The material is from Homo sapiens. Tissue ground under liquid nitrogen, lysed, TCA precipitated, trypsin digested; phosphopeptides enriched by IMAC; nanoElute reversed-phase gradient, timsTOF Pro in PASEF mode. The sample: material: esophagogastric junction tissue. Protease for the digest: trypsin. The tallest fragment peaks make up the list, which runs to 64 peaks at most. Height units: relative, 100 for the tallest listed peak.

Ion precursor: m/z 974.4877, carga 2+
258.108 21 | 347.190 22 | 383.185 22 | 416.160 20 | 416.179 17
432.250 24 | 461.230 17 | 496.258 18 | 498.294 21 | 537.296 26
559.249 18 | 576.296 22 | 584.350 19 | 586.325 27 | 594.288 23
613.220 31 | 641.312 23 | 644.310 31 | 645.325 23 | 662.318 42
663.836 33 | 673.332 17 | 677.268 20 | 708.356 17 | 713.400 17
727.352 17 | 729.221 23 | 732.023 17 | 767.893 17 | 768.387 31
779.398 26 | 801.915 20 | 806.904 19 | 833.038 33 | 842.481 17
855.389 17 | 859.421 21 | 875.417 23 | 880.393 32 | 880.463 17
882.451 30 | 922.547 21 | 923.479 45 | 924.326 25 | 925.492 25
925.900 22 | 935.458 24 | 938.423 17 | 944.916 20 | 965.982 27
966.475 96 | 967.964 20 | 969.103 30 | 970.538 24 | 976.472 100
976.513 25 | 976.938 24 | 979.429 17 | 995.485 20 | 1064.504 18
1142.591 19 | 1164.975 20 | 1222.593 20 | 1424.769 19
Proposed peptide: [Carbamidomethyl]-KDDPLTNLNTAFDVAEK (0.25); none of these (0.75)
Explained peaks:
347.190 y3
708.356 y6
779.398 y7
416.179 b3
727.352 b6
976.472 y9-H2O
576.296 b10-H2O 2+
1222.593 b11-H2O
965.982 parent-NH3 2+